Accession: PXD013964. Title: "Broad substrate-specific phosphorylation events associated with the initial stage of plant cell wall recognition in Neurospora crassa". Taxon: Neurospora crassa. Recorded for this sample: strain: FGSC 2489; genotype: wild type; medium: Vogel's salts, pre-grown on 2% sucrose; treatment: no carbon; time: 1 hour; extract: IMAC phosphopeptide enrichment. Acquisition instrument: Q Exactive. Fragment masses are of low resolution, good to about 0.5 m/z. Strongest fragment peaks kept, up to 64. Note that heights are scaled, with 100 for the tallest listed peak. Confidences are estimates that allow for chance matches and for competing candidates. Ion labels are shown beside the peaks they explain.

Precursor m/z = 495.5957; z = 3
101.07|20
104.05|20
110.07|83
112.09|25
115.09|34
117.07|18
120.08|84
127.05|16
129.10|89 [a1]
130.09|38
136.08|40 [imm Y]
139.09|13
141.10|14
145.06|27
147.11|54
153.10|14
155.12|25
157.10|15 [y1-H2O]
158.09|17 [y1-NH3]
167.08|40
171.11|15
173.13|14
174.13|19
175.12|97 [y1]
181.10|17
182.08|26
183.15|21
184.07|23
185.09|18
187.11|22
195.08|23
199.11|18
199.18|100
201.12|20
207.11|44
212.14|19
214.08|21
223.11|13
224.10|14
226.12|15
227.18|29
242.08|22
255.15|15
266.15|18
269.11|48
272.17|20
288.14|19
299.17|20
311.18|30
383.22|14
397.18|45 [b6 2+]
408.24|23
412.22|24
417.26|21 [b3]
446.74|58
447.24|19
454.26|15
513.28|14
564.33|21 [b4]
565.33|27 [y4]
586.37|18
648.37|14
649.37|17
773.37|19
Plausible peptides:
1) RLM(+15.99)M(+15.99)VEKRYAR: probable, 90%
PTMs: oxidation on M3 and oxidation on M4
Formula: C62H109N21O17S2
Precursor mass error: -6.7 ppm
Explained intensity: 20%
Cleavages seen: 5 of 10
Precursor neutral mass: 1483.765 Da